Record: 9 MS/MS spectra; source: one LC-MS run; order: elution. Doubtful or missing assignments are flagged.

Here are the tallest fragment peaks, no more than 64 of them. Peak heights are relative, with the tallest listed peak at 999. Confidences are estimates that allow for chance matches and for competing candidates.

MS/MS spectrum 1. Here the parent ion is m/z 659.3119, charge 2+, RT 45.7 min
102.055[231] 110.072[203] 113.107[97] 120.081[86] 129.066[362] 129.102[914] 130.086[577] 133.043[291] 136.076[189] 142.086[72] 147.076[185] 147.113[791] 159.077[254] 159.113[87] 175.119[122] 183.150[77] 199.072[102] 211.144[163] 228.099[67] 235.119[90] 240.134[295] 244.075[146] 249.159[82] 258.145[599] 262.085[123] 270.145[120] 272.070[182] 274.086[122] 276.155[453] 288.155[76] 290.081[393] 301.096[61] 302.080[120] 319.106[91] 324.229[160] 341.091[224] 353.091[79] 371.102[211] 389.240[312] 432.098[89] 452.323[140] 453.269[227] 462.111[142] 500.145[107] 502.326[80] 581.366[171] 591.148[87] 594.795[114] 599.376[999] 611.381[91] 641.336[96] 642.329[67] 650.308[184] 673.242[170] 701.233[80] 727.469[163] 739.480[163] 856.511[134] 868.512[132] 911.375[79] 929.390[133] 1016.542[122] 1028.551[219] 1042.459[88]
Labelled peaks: no ion series assigned
Proposed sequence: no peptide assigned

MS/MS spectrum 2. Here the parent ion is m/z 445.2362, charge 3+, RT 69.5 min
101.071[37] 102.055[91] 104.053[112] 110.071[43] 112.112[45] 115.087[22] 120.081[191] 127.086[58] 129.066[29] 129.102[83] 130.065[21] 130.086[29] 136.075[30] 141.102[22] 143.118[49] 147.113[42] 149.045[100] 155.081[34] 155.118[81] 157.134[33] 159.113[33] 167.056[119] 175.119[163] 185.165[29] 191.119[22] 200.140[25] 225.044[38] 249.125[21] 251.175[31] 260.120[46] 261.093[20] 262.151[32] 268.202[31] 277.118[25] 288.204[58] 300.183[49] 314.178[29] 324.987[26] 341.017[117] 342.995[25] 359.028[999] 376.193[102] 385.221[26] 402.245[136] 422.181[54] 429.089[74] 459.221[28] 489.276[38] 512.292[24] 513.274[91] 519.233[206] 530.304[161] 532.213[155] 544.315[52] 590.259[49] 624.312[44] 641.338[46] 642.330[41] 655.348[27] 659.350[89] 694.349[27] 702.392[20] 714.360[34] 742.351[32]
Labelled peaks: 101.071 = imm(Q); 102.055 = imm(E); 104.053 = imm(M); 112.112 = a1; 120.081 = imm(F); 175.119 = y1; 251.175 = b2-NH3; 268.202 = b2; 288.204 = y2; 385.221 = y3-NH3; 402.245 = y3; 512.292 = y4-H2O; 513.274 = y4-NH3; 530.304 = y4; 544.315 = b4; 641.338 = y5-H2O; 642.330 = y5-NH3; 659.350 = y5
Proposed sequence: (+26.02)-IKFEMEQNLR - 0.85
Precursor error: +0.6 ppm | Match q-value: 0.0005 | Species: Homo sapiens | Order taken from the database: I1-K2, F3-E4

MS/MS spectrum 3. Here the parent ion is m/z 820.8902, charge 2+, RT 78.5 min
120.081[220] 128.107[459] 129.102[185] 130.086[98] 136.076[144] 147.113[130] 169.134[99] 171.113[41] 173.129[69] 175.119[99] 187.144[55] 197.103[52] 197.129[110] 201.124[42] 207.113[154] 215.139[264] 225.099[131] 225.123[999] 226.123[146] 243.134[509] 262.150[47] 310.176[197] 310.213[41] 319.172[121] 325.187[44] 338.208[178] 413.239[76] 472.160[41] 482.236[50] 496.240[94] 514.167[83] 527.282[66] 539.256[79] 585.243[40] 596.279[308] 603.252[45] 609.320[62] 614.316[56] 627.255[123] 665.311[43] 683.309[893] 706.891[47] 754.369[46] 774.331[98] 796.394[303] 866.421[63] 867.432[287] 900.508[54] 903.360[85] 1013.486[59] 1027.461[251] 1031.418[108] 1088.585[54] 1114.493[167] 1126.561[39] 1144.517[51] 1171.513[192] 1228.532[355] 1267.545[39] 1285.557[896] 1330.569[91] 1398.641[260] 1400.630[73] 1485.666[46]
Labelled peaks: 128.107 = a1; 136.076 = imm(Y); 171.113 = int IG; 173.129 = int SI-CO; 175.119 = y1; 201.124 = int SI; 215.139 = a2; 225.123 = b2-H2O; 243.134 = b2; 262.150 = y2; 319.172 = y3; 338.208 = b3-H2O; 413.239 = b4; 482.236 = y4; 527.282 = b6; 539.256 = y5; 596.279 = y6; 614.316 = b7; 683.309 = y7; 796.394 = y8; 867.432 = y9; 1027.461 = y10; 1114.493 = y11; 1171.513 = y12; 1228.532 = y13; 1267.545 = y14-H2O; 1285.557 = y14; 1398.641 = y15; 1485.666 = y16
Proposed sequence: (+42.01)-ISIGGGSC(+57.02)AISGGYGSR - 0.85
Precursor error: +2.1 ppm | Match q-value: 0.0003 | Order taken from the database: none

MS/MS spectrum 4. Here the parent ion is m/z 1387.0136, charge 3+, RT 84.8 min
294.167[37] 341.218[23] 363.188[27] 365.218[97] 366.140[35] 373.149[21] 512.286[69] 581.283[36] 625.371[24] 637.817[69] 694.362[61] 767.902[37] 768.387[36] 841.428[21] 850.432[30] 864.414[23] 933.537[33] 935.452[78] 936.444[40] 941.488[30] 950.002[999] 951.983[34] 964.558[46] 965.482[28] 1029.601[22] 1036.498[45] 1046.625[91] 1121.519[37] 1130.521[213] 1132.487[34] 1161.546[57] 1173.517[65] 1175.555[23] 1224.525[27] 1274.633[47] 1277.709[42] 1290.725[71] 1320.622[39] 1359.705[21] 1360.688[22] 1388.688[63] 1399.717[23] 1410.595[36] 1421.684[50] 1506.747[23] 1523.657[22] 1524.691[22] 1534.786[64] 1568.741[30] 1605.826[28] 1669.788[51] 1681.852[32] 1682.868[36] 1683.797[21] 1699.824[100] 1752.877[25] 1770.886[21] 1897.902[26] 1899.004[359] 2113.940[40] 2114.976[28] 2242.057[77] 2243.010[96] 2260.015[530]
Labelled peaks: 767.902 = y12++; 1175.555 = b22-H2O++; 1421.684 = y11; 1534.786 = y12
Proposed sequence: VELHSHSEVPFQM(+15.99)LDGNSGLSSEKISHNPWSLRC(+57.02)HK - 0.25

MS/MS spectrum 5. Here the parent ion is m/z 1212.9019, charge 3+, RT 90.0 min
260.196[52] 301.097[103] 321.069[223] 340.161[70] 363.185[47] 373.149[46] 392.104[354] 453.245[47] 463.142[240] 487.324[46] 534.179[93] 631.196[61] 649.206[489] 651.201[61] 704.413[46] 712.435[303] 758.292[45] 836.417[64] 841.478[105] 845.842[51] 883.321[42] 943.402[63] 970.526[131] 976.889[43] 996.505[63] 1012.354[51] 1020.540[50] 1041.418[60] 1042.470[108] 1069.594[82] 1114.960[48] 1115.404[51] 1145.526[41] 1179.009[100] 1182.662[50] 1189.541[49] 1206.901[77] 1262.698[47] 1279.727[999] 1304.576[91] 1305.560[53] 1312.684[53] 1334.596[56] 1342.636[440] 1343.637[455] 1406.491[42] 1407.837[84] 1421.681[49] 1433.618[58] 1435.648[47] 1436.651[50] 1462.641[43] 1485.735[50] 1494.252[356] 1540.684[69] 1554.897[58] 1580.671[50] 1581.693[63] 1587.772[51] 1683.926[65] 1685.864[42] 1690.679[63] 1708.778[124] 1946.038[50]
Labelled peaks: 260.196 = y2; 321.069 = b2; 340.161 = int PQN; 392.104 = b3; 453.245 = int PQNL; 463.142 = b4; 487.324 = y4; 534.179 = b5; 631.196 = b6-H2O; 649.206 = b6; 704.413 = y12++; 712.435 = y6; 758.292 = int PHEC(+57.02)YA; 841.478 = y7; 883.321 = b8; 970.526 = y8; 1012.354 = b9; 1069.594 = y9; 1182.662 = y10; 1206.901 = precursor-H2O+++; 1262.698 = y11-NH3; 1279.727 = y11; 1406.491 = b12; 1407.837 = y12; 1485.735 = y24-H2O++; 1554.897 = y13; 1587.772 = y26++; 1683.926 = y14; 1946.038 = y16
Proposed sequence: C(+57.02)C(+57.02)AAADPHEC(+57.02)YAK(+58.01)VFDEFKPLVEEPQNLIK - 0.70

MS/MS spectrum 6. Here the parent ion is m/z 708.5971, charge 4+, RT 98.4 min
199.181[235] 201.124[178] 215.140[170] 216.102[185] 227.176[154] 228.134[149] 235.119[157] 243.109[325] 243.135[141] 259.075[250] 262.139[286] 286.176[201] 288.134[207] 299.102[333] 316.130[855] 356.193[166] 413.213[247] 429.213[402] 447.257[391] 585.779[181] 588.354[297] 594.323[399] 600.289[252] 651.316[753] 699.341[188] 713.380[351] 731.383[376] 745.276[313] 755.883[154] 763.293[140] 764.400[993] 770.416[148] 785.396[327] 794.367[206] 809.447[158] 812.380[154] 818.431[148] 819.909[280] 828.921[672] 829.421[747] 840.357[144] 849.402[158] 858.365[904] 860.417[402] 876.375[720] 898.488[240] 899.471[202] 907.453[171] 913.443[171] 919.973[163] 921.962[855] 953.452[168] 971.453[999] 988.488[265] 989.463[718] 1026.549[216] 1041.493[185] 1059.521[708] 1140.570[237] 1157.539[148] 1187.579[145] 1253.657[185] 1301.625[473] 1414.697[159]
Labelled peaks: 199.181 = int LI-CO; 215.140 = int EL-CO; 227.176 = int LI; 228.134 = int LN; 243.109 = int NQ; 243.135 = int EL; 259.075 = b2-H2O; 262.139 = y2; 288.134 = int WE-CO; 316.130 = int WE; 356.193 = int LNQ; 429.213 = int IWE; 447.257 = y4; 585.779 = y10-NH3++; 594.323 = y5; 651.316 = y11++; 699.341 = y12-NH3++; 713.380 = y6-H2O; 731.383 = y6; 745.276 = b7-H2O; 755.883 = y13-NH3++; 763.293 = b7; 764.400 = y13++; 812.380 = b8-CH4SO; 819.909 = y14-H2O++; 828.921 = y14++; 829.421 = y14++ 13C; 858.365 = b8-H2O; 876.375 = b8; 913.443 = b16-H2O++; 921.962 = y15++; 971.453 = b9-H2O; 988.488 = y8; 989.463 = b9; 1059.521 = y9; 1157.539 = b10-H2O; 1187.579 = y10; 1301.625 = y11; 1414.697 = y12
Proposed sequence: (+42.01)-SM(+15.99)GGKEDLIWELLNQAQEHFGKDK - 0.85
Precursor error: -0.1 ppm | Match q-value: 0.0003 | Species: Homo sapiens | Order taken from the database: S1-D7, Q17-E18, G21-K22, D23-K24

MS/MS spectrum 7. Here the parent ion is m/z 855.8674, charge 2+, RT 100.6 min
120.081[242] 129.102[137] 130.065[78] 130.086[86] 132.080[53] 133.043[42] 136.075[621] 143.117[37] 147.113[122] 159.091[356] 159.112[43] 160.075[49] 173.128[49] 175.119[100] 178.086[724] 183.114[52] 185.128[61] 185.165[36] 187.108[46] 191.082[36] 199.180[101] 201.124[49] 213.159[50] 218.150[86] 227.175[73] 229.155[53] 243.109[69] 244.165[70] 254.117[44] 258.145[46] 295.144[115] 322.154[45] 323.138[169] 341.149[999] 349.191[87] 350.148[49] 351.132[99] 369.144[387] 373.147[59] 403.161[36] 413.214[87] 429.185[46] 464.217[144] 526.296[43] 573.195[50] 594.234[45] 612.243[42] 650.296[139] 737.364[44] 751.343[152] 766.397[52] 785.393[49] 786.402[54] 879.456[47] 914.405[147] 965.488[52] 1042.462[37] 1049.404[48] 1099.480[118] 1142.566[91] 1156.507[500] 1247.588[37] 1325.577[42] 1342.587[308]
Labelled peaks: 129.102 = y1-H2O; 130.086 = y1-NH3; 136.075 = imm(Y); 147.113 = y1; 159.091 = imm(W); 178.086 = a1; 201.124 = y2-NH3; 218.150 = y2; 243.109 = int GGQ; 322.154 = int YW-CO; 341.149 = a2; 349.191 = y3; 350.148 = int YW; 351.132 = b2-H2O; 369.144 = b2; 403.161 = int TWD; 429.185 = int WGGQ; 464.217 = y4; 594.234 = b4-H2O; 612.243 = b4; 650.296 = y5; 751.343 = y6; 914.405 = y7; 1042.462 = y8; 1099.480 = y9; 1156.507 = y10; 1342.587 = y11
Proposed sequence: (+42.01)-YYWGGQYTWDMAK - 0.75

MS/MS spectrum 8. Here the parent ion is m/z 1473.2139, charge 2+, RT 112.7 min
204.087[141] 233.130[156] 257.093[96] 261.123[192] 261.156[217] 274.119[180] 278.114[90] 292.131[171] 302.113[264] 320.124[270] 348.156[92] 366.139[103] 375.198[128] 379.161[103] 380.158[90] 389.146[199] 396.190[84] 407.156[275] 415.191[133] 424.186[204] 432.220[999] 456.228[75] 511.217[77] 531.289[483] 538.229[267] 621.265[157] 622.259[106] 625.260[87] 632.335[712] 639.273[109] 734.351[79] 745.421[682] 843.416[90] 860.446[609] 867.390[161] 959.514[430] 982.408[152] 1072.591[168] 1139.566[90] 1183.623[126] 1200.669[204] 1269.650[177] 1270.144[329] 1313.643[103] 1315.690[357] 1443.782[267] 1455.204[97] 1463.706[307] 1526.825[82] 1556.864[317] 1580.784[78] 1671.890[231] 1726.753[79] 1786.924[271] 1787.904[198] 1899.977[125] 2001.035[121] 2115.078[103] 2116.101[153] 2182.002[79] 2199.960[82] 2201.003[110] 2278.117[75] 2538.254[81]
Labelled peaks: no ion series assigned
Proposed sequence: none found

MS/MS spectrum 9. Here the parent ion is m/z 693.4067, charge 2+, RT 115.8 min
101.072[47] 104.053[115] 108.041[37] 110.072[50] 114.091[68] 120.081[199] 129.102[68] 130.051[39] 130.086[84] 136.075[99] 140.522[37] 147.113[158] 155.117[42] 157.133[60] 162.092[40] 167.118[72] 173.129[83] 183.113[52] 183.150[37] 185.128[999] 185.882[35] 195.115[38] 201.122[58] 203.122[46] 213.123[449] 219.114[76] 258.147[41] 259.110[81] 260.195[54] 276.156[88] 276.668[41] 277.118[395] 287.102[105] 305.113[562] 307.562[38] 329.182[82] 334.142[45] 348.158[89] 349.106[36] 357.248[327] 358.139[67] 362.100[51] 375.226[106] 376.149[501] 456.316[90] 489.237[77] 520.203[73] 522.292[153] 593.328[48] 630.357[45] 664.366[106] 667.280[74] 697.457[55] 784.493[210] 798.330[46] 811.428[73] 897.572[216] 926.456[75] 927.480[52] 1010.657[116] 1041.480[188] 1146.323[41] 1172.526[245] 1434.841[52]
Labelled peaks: 101.072 = imm(Q); 120.081 = imm(F); 129.102 = y1-H2O; 130.051 = a1; 130.086 = y1-NH3; 147.113 = y1; 157.133 = int AL-CO; 173.129 = int LS-CO; 183.113 = int LS-H2O; 185.128 = int AL; 201.122 = int LS; 219.114 = int FA; 260.195 = y2; 277.118 = a2; 287.102 = b2-H2O; 305.113 = b2; 329.182 = int SLQ; 348.158 = a3; 357.248 = y3; 358.139 = b3-H2O; 376.149 = b3; 456.316 = y4; 489.237 = b4; 697.457 = y6; 784.493 = y7; 897.572 = y8; 1010.657 = y9
Proposed sequence: (+42.01)-DFALLSLQVPLK - 0.80

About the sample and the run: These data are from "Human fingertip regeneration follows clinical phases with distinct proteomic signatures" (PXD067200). Source species: Homo sapiens. The protein sample was treated with trypsin for digestion. Instrument used: Q Exactive HF.